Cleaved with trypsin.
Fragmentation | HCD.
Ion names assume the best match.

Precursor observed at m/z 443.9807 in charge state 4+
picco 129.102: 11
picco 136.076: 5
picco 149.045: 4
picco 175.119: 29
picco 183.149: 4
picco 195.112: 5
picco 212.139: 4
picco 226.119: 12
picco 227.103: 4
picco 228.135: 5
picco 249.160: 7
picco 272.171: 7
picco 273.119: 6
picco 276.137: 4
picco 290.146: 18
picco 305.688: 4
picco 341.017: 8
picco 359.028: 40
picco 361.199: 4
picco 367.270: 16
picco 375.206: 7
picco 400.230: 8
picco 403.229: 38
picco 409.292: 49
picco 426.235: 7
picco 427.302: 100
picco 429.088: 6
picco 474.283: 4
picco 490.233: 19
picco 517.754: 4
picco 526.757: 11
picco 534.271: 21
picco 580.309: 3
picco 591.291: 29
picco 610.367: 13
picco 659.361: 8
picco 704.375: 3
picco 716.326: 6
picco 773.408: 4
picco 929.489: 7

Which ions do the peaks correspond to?
175.119 = y1, 290.146 = y2, 403.229 = y3, 534.271 = y4, 591.291 = y5, 704.375 = y6, 929.489 = y8, 276.137 = b2, 375.206 = b3, 490.233 = b4, 716.326 = b6, 273.119 = y2-NH3, 212.139 = b2-CH4SO, 426.235 = b4-CH4SO, 526.757 = b9-NH3^2, 580.309 = int. PEKPQ

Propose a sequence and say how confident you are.
KM[+15.9949]VDPEKPQLGMIDR
Match confidence: 99%

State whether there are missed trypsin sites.
The sequence shows 1: after K1.